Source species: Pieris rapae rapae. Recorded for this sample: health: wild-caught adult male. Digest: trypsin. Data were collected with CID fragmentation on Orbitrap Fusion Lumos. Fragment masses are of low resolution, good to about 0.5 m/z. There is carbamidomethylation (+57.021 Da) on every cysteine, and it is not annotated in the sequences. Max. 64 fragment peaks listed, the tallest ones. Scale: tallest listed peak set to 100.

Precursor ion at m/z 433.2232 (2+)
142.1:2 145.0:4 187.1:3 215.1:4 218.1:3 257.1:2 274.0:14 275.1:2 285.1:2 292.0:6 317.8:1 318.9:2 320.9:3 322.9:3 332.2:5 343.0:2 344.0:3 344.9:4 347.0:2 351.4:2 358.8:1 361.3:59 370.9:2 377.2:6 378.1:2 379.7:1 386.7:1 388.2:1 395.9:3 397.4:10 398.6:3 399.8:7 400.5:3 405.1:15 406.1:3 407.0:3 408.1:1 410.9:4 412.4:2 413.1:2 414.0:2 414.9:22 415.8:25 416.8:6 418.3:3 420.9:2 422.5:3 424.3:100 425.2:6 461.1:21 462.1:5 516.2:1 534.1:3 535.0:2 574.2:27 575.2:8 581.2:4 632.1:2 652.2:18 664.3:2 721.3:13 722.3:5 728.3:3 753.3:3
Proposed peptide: GSFIENAK
Conf.: 0.99
Modifications: none | Formula: C38H60N10O13 | Monoisotopic mass: 864.4341 Da | Matched intensity: 62% | Precursor neutral mass: 864.432 Da
Peak labels: 145.0 = b2, 218.1 = y2, 274.0 = b3-H2O, 292.0 = b3, 332.2 = y3, 361.3 = y6 2+, 377.2 = a4, 405.1 = b4, 406.1 = b4 isotope, 424.3 = prec-H2O 2+, 461.1 = y4, 462.1 = y4 isotope, 534.1 = b5, 574.2 = y5, 575.2 = y5 isotope, 721.3 = y6, 722.3 = y6 isotope